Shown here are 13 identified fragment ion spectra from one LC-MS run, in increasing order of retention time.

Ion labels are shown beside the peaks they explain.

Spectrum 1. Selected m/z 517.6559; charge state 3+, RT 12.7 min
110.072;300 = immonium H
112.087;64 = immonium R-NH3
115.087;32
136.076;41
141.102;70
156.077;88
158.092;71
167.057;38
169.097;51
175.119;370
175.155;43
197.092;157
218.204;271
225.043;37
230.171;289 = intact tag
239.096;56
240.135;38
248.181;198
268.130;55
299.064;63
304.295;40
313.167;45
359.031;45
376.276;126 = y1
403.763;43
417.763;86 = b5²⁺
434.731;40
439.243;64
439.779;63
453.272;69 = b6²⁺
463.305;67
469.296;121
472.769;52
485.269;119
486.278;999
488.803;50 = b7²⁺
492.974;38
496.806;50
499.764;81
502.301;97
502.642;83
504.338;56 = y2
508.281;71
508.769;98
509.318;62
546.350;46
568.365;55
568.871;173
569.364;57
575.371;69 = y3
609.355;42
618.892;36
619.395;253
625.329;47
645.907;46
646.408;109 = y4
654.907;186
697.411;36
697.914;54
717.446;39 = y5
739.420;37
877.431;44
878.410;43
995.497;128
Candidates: {"(+229.16)-RTPLHAAAQK(+229.16)": "probable"}

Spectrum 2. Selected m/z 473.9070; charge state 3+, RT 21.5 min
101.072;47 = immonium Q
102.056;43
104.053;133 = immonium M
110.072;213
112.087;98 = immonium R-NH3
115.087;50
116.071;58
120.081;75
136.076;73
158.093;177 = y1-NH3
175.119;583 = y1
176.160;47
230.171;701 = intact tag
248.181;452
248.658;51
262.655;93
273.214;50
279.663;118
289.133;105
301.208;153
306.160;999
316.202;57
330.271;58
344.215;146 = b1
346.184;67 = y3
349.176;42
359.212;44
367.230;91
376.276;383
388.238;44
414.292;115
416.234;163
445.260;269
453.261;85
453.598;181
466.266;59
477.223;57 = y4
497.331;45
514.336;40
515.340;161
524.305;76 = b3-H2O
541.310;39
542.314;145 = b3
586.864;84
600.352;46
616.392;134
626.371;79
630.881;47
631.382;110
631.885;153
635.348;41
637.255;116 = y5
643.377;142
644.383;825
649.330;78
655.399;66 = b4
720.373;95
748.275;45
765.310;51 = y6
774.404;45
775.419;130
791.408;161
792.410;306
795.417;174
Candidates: {"(+229.16)-NPTLQC(+57.02)MGNR": "secure"}

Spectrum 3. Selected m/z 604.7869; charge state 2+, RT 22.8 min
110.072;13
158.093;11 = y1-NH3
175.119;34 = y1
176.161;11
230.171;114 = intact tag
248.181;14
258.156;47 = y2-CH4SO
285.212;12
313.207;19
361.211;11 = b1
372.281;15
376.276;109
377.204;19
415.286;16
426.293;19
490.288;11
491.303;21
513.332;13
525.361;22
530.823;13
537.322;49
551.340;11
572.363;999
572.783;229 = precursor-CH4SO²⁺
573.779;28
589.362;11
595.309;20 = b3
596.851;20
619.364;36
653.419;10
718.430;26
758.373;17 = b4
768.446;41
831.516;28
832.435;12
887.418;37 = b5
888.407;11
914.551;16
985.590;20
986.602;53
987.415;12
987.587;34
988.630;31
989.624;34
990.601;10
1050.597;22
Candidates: {"(+229.16)-MAYYEM(+15.99)R": "probable"}

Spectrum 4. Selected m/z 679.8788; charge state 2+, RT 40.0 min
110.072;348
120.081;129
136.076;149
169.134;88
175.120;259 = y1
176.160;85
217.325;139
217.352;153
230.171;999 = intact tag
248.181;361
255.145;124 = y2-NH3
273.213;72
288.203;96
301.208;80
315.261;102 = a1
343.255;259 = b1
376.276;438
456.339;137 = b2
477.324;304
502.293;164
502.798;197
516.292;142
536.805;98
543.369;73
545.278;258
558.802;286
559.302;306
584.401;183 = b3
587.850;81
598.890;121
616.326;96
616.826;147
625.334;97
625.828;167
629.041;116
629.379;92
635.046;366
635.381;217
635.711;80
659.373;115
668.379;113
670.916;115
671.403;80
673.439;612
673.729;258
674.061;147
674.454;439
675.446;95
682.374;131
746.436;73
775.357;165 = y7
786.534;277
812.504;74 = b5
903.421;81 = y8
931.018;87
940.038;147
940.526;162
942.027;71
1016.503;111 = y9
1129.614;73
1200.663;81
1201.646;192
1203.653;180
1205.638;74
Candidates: {"(+229.16)-LIQPMGMSPR": "probable"}

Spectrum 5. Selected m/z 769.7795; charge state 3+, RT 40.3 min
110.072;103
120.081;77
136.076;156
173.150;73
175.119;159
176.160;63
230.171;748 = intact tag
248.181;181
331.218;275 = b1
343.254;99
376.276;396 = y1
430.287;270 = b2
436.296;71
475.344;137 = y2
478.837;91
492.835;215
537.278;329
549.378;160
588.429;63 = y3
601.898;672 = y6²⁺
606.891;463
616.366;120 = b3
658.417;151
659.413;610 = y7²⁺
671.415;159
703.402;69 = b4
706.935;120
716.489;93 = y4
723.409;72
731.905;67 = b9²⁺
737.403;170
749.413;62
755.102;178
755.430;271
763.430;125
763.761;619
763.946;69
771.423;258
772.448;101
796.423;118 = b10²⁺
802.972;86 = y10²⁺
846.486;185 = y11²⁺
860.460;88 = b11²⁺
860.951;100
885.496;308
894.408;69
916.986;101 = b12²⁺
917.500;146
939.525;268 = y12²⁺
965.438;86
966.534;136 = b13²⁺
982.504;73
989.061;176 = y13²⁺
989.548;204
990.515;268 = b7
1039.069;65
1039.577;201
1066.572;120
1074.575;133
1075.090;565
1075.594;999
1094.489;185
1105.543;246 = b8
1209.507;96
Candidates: {"(+229.16)-TVWSTADDK(+229.16)EQLVK(+229.16)": "secure"}

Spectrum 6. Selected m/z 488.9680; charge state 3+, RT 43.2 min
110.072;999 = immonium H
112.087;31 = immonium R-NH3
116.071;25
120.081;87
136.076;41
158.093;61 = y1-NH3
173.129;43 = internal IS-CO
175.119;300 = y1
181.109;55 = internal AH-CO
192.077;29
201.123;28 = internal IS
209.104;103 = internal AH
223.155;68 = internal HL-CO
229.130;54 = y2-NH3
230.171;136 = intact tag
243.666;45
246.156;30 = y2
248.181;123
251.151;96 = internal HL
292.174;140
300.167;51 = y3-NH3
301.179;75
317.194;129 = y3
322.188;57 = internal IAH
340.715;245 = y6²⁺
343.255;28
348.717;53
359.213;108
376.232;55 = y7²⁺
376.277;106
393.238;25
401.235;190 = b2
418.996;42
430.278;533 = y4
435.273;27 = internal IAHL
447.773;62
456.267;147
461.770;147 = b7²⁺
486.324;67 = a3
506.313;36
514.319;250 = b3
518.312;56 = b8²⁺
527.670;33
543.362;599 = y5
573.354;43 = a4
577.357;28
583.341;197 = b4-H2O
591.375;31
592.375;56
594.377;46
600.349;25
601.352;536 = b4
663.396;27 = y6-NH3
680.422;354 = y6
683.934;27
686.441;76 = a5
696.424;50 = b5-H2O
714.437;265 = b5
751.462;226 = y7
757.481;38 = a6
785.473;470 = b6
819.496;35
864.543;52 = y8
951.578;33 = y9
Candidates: {"(+229.16)-GNISIAHLLAAR": "secure"}

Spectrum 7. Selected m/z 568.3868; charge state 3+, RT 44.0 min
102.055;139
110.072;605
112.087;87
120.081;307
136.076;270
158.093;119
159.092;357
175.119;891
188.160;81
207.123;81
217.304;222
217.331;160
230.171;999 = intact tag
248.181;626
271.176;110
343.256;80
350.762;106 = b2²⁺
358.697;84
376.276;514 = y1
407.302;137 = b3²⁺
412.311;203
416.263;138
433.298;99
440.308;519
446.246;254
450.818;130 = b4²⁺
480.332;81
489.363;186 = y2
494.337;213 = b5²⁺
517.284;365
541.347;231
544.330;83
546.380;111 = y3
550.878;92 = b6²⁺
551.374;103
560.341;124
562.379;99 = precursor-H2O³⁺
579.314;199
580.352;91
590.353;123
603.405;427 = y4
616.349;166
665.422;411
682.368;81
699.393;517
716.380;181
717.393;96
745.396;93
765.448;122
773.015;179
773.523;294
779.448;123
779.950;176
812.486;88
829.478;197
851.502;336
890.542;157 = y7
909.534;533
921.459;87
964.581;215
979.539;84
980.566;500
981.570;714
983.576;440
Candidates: {"(+229.16)-K(+229.16)LLSSLGGIK(+229.16)": "probable"}

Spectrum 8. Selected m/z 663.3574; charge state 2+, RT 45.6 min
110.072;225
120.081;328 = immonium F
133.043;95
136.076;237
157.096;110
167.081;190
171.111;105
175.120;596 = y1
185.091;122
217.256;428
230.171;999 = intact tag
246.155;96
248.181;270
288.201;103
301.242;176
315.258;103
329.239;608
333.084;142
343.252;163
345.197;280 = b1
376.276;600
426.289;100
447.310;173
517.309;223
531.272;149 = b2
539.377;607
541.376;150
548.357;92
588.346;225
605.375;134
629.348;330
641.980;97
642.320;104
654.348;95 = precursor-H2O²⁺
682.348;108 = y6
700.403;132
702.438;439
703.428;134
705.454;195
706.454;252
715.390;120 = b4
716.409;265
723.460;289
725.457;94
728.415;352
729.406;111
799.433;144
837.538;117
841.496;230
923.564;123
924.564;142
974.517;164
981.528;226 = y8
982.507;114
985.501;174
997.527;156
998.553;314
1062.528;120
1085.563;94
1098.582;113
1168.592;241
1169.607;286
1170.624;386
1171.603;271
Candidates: {"(+229.16)-DWLASTFTR": "probable"}

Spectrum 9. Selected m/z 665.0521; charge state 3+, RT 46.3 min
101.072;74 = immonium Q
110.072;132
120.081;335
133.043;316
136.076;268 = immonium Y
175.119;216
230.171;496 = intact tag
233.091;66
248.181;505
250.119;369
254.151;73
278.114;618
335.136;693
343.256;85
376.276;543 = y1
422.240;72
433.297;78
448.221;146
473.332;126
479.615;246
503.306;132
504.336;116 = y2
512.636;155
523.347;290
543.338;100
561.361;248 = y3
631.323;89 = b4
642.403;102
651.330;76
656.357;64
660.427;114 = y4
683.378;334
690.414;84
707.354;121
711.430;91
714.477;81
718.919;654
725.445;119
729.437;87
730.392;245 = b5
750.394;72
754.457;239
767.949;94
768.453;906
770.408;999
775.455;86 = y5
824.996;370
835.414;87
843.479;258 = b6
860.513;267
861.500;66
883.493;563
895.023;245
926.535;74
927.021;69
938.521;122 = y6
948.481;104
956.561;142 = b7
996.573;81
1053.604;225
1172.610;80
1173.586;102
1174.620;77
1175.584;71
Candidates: {"(+229.16)-DTQGVILVYDVGQK(+229.16)": "secure"}

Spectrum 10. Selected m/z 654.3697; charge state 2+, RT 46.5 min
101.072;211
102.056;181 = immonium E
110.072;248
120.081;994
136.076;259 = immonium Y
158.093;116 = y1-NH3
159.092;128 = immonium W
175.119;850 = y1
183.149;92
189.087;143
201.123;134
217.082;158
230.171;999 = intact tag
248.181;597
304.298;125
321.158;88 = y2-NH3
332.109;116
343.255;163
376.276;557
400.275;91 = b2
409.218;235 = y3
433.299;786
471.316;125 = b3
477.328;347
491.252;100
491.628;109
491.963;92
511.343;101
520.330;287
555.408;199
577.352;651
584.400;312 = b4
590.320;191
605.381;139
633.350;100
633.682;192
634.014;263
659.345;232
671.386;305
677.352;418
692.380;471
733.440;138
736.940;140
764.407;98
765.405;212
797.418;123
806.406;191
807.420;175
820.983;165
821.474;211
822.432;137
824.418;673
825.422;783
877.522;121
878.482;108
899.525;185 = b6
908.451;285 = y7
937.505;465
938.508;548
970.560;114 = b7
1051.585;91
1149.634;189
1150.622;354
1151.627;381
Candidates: {"(+229.16)-GLAIWEAYR": "secure"}

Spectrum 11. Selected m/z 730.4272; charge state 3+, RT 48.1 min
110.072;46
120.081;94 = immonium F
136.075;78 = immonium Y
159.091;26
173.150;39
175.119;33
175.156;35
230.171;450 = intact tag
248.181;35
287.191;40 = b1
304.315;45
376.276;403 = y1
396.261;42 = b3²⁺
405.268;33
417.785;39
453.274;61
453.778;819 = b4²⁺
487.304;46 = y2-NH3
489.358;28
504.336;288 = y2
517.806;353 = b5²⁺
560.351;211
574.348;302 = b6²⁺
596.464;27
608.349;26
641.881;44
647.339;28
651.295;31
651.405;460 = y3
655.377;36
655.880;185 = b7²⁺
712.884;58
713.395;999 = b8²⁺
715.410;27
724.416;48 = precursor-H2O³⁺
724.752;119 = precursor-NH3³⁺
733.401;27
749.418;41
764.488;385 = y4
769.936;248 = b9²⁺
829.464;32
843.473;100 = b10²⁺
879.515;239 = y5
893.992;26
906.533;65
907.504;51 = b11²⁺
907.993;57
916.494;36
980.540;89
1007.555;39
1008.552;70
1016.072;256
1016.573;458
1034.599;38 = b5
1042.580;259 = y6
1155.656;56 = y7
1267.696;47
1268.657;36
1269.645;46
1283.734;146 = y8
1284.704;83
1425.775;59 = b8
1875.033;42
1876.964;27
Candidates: {"(+229.16)-GFK(+229.16)DQIYDIFQK(+229.16)": "secure"}

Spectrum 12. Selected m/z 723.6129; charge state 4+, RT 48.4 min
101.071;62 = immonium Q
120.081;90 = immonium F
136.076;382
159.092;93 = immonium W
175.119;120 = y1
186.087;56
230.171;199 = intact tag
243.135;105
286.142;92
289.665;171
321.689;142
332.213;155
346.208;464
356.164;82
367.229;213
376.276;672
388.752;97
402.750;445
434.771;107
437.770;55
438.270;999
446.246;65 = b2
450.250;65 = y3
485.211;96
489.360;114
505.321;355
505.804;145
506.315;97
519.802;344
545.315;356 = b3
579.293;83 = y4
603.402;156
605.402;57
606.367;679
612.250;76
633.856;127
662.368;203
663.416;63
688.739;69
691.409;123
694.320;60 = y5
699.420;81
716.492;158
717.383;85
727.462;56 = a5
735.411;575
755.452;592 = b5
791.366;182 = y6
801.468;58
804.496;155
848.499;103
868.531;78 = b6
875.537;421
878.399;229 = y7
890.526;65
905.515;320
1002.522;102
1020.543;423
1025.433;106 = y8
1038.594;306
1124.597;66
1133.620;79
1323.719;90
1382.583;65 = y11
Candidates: {"(+229.16)-DTVPLLAGGASGQLGNWM(+15.99)SPDEFQR": "secure"}
Probable second peptide in the scan: (+229.16)-HPNILAYIDGLETEK(+229.16) [z=3] - 376.28 = y1 | 505.32 = y2 | 606.37 = y3 | 691.41 = b4 | 735.41 = y4 | 804.50 = b5 | 848.50 = y5 | 875.54 = b6 | 905.52 = y6 | 1020.54 = y7 | 1038.59 = b7 | 1133.62 = y8

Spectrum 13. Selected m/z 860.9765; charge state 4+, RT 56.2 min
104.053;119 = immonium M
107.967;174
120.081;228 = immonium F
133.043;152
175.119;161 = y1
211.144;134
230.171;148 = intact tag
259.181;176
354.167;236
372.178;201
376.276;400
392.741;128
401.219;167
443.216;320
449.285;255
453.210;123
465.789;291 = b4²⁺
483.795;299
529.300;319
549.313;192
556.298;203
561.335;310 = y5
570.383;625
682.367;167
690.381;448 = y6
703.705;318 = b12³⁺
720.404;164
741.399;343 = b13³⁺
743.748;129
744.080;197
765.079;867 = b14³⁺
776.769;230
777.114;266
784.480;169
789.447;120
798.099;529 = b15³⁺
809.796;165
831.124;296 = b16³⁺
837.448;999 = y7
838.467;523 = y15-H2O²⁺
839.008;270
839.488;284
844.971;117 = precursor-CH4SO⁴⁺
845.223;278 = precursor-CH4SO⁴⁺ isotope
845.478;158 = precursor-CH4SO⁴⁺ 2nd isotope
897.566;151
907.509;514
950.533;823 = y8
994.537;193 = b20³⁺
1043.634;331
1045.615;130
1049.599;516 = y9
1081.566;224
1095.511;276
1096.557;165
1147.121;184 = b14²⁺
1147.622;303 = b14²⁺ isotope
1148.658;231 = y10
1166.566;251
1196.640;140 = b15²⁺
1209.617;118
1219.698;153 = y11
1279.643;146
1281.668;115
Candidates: {"(+229.16)-VK(+229.16)EDEDDK(+229.16)TVM(+15.99)DLAVVLFETATLR": "probable"}
Probable second peptide in the scan: (+229.16)-IAAVEALC(+57.02)MLAQSSPSFAEK(+229.16) [z=3] - 376.28 = y1 | 784.48 = b6 | 897.57 = b7 | 907.51 = y6 | 1081.57 = y8

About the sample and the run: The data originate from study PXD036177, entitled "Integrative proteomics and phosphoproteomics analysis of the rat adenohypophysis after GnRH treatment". The sample analysed here came from Rattus norvegicus. Adenohypophysis lysed in 8 M urea, reduced, alkylated, trypsin digested, TMT labelled, high-pH reverse-phase fractionated, IMAC phosphopeptide enrichment; EASY-nLC 1200 nanoLC coupled to Q Exactive HF-X, DDA, MaxQuant. Sample details: material: adenohypophysis; multiplexed conditions: negative control and GnRH (gonadorelin) treated. Proteolysis was carried out with trypsin. The experiment used HCD for fragmentation.